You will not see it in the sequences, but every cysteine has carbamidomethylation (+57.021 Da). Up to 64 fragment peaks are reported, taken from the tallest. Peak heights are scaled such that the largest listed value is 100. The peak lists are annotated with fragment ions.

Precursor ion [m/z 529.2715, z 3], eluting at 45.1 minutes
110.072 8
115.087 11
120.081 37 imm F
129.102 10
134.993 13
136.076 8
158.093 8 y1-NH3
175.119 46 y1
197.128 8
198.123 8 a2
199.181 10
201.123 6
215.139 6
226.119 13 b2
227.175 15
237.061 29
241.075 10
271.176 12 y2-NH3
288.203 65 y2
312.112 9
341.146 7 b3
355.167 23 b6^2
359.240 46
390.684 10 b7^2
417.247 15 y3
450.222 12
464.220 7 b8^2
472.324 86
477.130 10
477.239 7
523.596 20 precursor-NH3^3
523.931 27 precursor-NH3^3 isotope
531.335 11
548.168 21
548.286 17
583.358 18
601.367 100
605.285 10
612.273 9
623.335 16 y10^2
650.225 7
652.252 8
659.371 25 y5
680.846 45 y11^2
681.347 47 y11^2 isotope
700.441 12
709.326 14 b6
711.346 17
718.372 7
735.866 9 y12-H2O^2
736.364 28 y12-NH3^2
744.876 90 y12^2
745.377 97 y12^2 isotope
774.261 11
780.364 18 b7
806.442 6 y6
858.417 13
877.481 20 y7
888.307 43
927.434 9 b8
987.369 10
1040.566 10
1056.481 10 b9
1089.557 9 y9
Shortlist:
1) PQDRPDAFELELR (prob. 0.99)
Chemical formula: C69H108N20O23; Error: +1.9 ppm; Explained intensity: 54%; Protein match: Serine/threonine-protein kinase PDIK1L (PDIK1L, Q8N165); Observed mass: 1584.793 Da

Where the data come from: Organism(s): Homo sapiens. Peptides were fragmented with HCD.